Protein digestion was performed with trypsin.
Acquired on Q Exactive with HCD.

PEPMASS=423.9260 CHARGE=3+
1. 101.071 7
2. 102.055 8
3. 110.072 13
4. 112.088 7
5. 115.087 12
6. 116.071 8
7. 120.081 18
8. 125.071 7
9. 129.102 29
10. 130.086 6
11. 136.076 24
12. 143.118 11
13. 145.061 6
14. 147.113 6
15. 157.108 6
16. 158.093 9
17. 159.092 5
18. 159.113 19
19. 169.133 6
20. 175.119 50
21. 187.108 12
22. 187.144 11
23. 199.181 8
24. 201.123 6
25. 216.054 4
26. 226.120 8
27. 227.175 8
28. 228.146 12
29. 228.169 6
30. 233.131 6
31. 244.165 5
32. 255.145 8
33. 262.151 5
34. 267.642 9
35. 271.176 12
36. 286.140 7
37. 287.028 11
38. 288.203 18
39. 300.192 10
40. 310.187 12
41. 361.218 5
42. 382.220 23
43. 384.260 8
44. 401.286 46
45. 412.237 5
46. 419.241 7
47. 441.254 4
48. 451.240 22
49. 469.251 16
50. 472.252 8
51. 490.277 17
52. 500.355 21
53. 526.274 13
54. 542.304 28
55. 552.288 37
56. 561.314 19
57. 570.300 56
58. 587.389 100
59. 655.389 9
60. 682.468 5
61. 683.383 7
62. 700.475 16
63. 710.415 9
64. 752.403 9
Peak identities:
mz,ion
175.119,y1
288.203,y2
401.286,y3
500.355,y4
587.389,y5
700.475,y6
228.146,b2
382.220,b4
469.251,b5
570.300,b6
683.383,b7
157.108,y1-H2O
158.093,y1-NH3
271.176,y2-NH3
384.260,y3-NH3
682.468,y6-H2O
451.240,b5-H2O
552.288,b6-H2O
752.403,b8-H2O
441.254,a5
542.304,a6
655.389,a7
145.061,internal GS
159.113,internal SV-CO
187.108,internal SV
199.181,internal LL-CO
201.123,internal IS
226.120,internal APG
227.175,internal LL
300.192,internal ISV
112.088,immonium R-NH3
Rank 1: RAPGSTISVLLR
Match confidence: near certain, 99%
Modifications: none | Formula: C55H100N18O16 | Calculated mass: 1268.7565 Da | Share of listed intensity explained: 65% | Stretches of unproven order: R1-A2, P3-G4